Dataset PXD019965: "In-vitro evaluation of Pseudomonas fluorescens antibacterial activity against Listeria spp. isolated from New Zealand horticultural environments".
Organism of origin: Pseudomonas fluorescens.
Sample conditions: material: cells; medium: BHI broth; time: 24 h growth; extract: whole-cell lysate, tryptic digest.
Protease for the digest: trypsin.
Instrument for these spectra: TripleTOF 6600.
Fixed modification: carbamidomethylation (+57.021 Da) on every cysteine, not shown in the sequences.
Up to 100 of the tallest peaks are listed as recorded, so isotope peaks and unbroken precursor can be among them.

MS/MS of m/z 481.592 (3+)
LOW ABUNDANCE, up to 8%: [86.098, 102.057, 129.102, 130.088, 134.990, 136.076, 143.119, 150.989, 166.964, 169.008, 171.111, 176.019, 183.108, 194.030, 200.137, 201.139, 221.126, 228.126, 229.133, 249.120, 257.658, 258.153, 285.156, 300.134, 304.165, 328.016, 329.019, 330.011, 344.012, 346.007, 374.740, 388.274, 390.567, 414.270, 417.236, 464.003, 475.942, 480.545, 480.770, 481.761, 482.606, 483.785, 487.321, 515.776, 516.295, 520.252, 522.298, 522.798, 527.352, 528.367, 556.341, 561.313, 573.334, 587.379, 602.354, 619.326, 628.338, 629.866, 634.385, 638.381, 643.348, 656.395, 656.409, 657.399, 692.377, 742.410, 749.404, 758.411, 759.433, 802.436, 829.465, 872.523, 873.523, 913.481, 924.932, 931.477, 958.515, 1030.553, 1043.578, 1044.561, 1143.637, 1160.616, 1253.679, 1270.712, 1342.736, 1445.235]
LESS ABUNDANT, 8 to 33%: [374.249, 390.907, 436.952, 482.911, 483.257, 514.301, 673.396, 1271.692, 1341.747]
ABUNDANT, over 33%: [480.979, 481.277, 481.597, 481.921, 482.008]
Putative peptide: GNQIVEEAVEKAR
Probability correct: 99%
Mods: none
Chemical formula: C60H103N19O22
Calculated mass: 1441.7525 Da
Intensity explained: 9%
Bond coverage: 8 of 12
Order not shown by the fragments: G1-N2, V9-E10, K11-R13
What each peak is: 86.098 = immonium L/I; 229.133 = y2-NH3+; 300.134 = b3+; 374.249 = y3+; 515.776 = y9++; 602.354 = y5+; 673.396 = y6+; 802.436 = y7+; 913.481 = y8-H2O+; 931.477 = y8+; 1030.553 = y9+; 1143.637 = y10+; 1253.679 = y11-H2O+; 1271.692 = y11+
Another precursor seems to contribute: VANLGNLGDKVNVK, charge 3, m/z 480.94; its peaks: 171.111 = b2+; 285.156 = b3+; 759.433 = y7+; 1043.578 = y10+; 1270.712 = y12+; 1341.747 = y13+